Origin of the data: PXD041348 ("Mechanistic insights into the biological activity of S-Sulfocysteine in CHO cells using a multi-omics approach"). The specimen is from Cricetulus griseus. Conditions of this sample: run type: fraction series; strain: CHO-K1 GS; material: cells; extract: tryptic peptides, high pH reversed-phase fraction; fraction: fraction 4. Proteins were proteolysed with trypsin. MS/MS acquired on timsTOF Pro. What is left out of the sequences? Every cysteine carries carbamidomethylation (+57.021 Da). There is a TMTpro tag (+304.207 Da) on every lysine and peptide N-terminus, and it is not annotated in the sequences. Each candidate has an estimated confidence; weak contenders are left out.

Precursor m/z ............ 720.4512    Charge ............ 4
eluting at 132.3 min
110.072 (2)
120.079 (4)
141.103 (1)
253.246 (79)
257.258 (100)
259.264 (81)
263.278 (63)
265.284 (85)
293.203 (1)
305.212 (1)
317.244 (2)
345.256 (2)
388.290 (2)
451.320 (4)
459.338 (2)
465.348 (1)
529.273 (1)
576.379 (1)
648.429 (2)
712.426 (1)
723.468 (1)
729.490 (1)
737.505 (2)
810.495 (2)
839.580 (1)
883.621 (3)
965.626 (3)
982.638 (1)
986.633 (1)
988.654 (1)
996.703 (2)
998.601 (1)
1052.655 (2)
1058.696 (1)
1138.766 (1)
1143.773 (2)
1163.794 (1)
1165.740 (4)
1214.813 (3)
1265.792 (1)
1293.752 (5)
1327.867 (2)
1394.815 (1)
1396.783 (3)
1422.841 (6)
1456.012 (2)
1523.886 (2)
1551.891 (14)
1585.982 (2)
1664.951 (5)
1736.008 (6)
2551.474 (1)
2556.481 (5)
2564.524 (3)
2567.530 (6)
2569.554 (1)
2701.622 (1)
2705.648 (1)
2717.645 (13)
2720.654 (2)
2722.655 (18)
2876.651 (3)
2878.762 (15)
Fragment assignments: 120.08 imm F | 305.21 cleaved tag | 451.32 y(1) | 883.62 y(2) | 965.63 b(3) | 996.70 y(3) | 1052.66 b(4) | 1143.77 y(4) | 1165.74 b(5) | 1214.81 y(5) | 1422.84 b(7) | 1523.89 a(8) | 1551.89 b(8) | 1585.98 y(8) | 1664.95 b(9) | 1736.01 b(10) | 2878.76 prec
Best hit: KVESLQEEIAFLKK
Probability correct: 0.90
Modifications: only the fixed ones; Formula: C108[13C]28H228N22[15N]8O35; Precursor mass error: +2.5 ppm; Bond coverage: 11 of 13; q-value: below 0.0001; Source protein: Vimentin (VIM, P48670); Organism: Cricetulus griseus; Observed mass: 2877.776 Da; Order not shown by the fragments: K1-E3